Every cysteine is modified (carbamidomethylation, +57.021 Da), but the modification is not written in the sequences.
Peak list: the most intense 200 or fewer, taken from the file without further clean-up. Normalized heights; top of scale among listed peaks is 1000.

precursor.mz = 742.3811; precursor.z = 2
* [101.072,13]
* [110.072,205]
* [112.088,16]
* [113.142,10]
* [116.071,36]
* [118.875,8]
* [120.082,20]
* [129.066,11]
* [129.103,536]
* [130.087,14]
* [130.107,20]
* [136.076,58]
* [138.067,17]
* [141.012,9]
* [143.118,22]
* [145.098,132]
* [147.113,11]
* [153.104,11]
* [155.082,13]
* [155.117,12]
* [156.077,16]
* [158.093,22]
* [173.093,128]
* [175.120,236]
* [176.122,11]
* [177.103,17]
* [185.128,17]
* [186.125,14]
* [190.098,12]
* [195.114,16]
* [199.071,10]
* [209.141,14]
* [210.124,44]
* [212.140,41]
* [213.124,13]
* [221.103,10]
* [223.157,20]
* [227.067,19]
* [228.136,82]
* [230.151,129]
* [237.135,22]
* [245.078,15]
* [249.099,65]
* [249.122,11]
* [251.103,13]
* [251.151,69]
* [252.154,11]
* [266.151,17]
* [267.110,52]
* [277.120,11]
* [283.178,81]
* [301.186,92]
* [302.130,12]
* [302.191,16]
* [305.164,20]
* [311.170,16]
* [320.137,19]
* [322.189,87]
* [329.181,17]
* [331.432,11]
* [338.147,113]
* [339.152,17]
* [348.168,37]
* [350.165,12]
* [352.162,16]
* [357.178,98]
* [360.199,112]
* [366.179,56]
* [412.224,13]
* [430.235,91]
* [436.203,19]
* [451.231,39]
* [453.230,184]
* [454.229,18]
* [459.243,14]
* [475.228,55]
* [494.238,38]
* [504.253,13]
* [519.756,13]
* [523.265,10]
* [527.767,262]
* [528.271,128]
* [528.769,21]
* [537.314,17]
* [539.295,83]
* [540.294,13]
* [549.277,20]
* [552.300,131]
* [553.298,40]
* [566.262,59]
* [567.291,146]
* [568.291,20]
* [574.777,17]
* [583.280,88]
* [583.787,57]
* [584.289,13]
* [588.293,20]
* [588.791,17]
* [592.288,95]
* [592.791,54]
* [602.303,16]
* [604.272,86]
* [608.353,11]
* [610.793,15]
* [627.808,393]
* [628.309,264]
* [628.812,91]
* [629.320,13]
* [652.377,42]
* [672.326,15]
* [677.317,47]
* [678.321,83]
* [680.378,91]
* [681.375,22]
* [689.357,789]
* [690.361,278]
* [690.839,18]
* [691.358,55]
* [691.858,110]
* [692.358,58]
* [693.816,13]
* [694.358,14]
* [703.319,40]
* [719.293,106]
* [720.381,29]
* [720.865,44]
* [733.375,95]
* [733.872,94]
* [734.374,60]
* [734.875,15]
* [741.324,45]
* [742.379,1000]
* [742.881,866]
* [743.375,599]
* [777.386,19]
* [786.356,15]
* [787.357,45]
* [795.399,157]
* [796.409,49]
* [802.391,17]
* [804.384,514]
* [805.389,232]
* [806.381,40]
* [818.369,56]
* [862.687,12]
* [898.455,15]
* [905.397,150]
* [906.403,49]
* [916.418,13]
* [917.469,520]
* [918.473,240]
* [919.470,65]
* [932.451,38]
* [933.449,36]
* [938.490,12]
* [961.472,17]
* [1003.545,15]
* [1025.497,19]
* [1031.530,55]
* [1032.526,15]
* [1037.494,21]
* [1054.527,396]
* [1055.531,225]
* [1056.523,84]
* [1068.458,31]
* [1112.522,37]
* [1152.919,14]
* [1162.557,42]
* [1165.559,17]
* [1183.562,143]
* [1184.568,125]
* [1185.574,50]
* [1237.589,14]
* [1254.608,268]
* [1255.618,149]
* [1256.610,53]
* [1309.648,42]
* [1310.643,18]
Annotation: y1 +R at 175.120; y2 +F at 322.189; y3 +M at 453.230; y4 +V at 552.300; y5 +H at 689.357; y6 +D at 804.384; y7 +L at 917.469; y7^2+ at 459.243; y8 +H at 1054.527; y8^2+ at 527.767; y9 +E at 1183.562; y9^2+ at 592.288; y10 +A at 1254.608; y10^2+ at 627.808; y11^2+ +K at 691.858; b2 +TK at 230.151; b3 +A at 301.186; b4 +E at 430.235; b5 +H at 567.291; b6 +L at 680.378; b7 +D at 795.399; b8 +H at 932.451; b9 +V at 1031.530; b10 +M at 1162.557; b11 +F at 1309.648; y1-17 at 158.093; y2-17 at 305.164; y3-17 at 436.203; y5-17 at 672.326; y6-17 at 787.357; y8-17 at 1037.494; y9-18 at 1165.559; y9-18^2+ at 583.280; y10-17 at 1237.589; b2-18 at 212.140; b2-17 at 213.124; b3-18 at 283.178; b4-18 at 412.224; b5-18 at 549.277; b7-18 at 777.386; a5 at 539.295; a6 at 652.377; precursor-18^2+ at 733.375; precursor^2+ at 742.379; internal HV-28 at 209.141; internal HL-28 at 223.157; internal HV at 237.135; internal EH-18 at 249.099; internal HL at 251.151; internal EH at 267.110; internal KAE-18 at 311.170; internal AEH-18 at 320.137; internal KAE at 329.181; internal AEH at 338.147; internal DHV at 352.162; internal HLD at 366.179; internal AEHL at 451.231; immonium H at 110.072; immonium R-17 at 112.088; immonium F at 120.082; y1 isotope at 176.122; internal HL isotope at 252.154; b3 isotope at 302.191; internal AEH isotope at 339.152; y3 isotope at 454.229; y8^2+ isotope at 528.271; y8^2+ 2nd isotope at 528.769; a5 isotope at 540.294; b5 isotope at 568.291; y9-18^2+ isotope at 583.787; y9-18^2+ 2nd isotope at 584.289; y9^2+ isotope at 592.791; y10^2+ isotope at 628.309; y10^2+ 2nd isotope at 628.812; b6 isotope at 681.375; y5 isotope at 690.361; y5 2nd isotope at 691.358; y11^2+ isotope at 692.358; precursor-18^2+ isotope at 733.872; precursor-18^2+ 2nd isotope at 734.374; precursor-18^2+ 3rd isotope at 734.875; precursor^2+ isotope at 742.881; b7 isotope at 796.409; y6 isotope at 805.389; y7 isotope at 918.473; y7 2nd isotope at 919.470; b8 isotope at 933.449; b9 isotope at 1032.526; y8 isotope at 1055.531; y9 isotope at 1184.568; y9 2nd isotope at 1185.574; y10 isotope at 1255.618; b11 isotope at 1310.643
Rank 1: TKAEHLDHVMFR (0.99)
Calculated monoisotopic mass: 1482.7402 Da
Precursor error: +5.0 ppm
Organism: Homo sapiens

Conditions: The sample analysed here came from Homo sapiens. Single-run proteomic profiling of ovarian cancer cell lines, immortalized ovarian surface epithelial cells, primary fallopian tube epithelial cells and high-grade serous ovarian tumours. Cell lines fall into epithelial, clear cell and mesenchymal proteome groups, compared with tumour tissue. Conditions of this sample: material: cell line; strain: IOSE397. The enzyme used for digestion was trypsin. The data were collected using HCD fragmentation.